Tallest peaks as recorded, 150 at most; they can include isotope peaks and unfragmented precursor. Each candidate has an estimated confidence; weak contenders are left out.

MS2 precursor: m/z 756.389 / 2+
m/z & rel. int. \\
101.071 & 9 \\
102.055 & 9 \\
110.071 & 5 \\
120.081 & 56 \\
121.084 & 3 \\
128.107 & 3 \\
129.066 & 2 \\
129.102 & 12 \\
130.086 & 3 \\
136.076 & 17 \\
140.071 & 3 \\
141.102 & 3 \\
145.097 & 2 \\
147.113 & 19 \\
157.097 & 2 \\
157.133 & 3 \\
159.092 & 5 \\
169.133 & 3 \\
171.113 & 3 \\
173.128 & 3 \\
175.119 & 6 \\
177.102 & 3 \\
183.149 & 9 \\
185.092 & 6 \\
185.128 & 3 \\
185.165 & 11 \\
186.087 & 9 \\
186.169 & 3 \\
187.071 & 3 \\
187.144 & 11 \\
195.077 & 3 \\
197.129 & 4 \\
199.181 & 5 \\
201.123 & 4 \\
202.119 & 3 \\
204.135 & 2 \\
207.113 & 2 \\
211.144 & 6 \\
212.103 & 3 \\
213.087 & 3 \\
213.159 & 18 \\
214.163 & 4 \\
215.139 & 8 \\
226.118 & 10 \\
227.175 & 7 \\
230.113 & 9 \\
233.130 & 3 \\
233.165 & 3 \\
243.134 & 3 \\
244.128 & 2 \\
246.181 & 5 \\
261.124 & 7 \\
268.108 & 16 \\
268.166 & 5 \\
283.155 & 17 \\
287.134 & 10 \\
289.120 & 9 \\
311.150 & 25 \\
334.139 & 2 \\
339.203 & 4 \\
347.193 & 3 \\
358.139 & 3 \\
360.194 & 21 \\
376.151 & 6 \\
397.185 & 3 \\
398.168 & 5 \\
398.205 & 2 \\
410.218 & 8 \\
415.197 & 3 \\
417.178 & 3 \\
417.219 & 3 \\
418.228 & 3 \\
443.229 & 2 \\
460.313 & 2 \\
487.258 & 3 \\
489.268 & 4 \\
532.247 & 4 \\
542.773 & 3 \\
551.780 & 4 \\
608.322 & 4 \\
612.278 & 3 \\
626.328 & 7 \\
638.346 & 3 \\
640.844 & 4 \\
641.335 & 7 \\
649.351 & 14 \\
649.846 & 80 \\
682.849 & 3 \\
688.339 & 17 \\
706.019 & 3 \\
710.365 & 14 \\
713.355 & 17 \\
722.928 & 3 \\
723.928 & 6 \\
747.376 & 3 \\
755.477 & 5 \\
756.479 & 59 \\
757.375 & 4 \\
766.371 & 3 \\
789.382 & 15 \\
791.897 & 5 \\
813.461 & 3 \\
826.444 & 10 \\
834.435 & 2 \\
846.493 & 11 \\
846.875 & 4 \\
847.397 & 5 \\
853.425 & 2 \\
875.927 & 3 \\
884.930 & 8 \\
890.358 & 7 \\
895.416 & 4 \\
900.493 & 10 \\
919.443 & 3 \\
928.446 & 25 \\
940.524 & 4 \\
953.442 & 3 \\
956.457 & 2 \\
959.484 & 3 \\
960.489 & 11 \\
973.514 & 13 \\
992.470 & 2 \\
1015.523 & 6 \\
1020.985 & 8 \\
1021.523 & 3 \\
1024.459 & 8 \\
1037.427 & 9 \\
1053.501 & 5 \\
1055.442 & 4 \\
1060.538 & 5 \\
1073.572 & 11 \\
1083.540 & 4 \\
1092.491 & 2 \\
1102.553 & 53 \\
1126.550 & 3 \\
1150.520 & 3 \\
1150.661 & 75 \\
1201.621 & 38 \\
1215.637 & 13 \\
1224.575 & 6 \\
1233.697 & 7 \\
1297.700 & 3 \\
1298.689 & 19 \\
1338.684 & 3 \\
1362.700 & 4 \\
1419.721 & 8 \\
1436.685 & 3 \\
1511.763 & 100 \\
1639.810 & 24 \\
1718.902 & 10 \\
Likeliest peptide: [+26.0157]-FHVSDSPWEILR
Match probability: 0.75
Assigned peaks: 102.055 [imm E]; 110.071 [imm H]; 120.081 [imm F]; 121.084 [imm F iso1]; 159.092 [imm W]; 175.119 [y1]; 283.155 [a2]; 311.150 [b2]; 410.218 [b3]; 542.773 [y9-H2O^2+]; 551.780 [y9^2+]; 612.278 [b5]; 747.376 [p-H2O^2+]; 813.461 [y6]; 900.493 [y7]; 1015.523 [y8]; 1102.553 [y9]; 1201.621 [y10]; 1224.575 [b10]; 1338.684 [y11]; 1511.763 [p]

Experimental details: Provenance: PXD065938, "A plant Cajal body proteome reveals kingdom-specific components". Source species: Nicotiana benthamiana. Recorded for this sample: material: leaf nuclear fractions and isolated Cajal bodies; extract: fluorescence-activated sorted nuclei and particles, crosslink reversed; method: label-free, Orbitrap Exploris 480, top20 HCD; pooled peak list. The digest was prepared with trypsin. Fragment peaks have been charge-reduced to 1+ wherever their charge could be determined.